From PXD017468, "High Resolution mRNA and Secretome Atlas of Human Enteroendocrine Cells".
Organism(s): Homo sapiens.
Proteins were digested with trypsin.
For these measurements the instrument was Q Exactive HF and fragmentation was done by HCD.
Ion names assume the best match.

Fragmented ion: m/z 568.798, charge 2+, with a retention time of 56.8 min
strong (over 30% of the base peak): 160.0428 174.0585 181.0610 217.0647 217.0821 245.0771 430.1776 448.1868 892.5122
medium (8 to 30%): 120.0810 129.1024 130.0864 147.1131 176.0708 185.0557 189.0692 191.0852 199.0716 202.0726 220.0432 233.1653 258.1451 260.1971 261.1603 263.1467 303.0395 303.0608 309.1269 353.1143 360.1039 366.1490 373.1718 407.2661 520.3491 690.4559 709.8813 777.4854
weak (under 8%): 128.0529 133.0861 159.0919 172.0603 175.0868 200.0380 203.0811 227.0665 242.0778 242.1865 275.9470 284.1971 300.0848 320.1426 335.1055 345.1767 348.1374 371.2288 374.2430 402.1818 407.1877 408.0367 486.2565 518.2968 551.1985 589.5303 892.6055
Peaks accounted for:
* 147.1131 = y1+
* 260.1971 = y2+
* 407.2661 = y3+
* 520.3491 = y4+
* 690.4559 = y6+
* 777.4854 = y7+
* 892.5122 = y8+
* 245.0771 = b2+
* 360.1039 = b3+
* 129.1024 = y1-H2O+
* 130.0864 = y1-NH3+
* 242.1865 = y2-H2O+
* 227.0665 = b2-H2O+
* 217.0821 = a2+
* 258.1451 = SGL internal
* 284.1971 = GLL internal
* 371.2288 = SGLL internal
* 373.1718 = DSGL internal
* 374.2430 = LLF internal
* 120.0810 = F immonium
Peptide call: DEDSGLLFLK
Assignment confidence: almost certain, 99%
Modifications: none
Chemical formula: C51H81N11O18
Theoretical neutral mass: 1135.5761 Da
Explained intensity: 39%
Cleavages seen: 7 of 9
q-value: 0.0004
Protein: Cell migration-inducing and hyaluronan-binding protein (CEMIP, Q8WUJ3)
Position in protein: 1132-1141
Species: Homo sapiens
Observed mass: 1135.581 Da
Stretches of unproven order: D1-E2, G5-L6